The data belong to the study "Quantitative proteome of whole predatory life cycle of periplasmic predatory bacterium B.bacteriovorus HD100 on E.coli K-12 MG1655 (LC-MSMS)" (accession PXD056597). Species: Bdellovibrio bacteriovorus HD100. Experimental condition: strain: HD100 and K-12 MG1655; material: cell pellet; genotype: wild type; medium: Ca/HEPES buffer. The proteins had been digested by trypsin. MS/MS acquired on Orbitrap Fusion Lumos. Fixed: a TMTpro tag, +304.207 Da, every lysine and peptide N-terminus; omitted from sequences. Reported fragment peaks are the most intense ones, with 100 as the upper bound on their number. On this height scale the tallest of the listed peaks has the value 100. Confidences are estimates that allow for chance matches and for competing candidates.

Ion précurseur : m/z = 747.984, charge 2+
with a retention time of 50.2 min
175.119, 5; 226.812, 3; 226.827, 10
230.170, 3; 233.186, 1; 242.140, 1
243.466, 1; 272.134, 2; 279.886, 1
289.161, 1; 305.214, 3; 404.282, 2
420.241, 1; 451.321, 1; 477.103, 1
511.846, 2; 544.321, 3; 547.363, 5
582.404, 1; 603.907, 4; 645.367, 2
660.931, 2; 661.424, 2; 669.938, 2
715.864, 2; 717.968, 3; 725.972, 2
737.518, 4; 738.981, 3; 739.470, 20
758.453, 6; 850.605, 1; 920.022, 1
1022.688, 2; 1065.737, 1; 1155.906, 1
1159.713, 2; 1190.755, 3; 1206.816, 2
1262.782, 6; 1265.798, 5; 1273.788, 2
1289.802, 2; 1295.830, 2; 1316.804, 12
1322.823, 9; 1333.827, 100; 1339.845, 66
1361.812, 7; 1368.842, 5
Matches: {"KLTAAINR": "99%"}
Formula: C54[13C]14H121N15[15N]4O17
Theoretical neutral mass: 1493.9539 Da
Bond coverage: 7 of 7
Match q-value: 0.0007
Source protein: Protein RecA (recA, P62212)
Taxon: Bdellovibrio bacteriovorus
Order not shown by the fragments: none
Matched peaks:
mz,ion
739.470,precursor-NH3²⁺
758.453,y7
175.119,y1
547.363,b5²⁺
603.907,b6²⁺
737.518,b1
738.981,precursor-H2O²⁺
544.321,y5
305.214,whole tag
645.367,y6
1022.688,b4
660.931,b7²⁺
511.846,b4²⁺
272.134,y2-NH3
1206.816,b6
850.605,b2
289.161,y2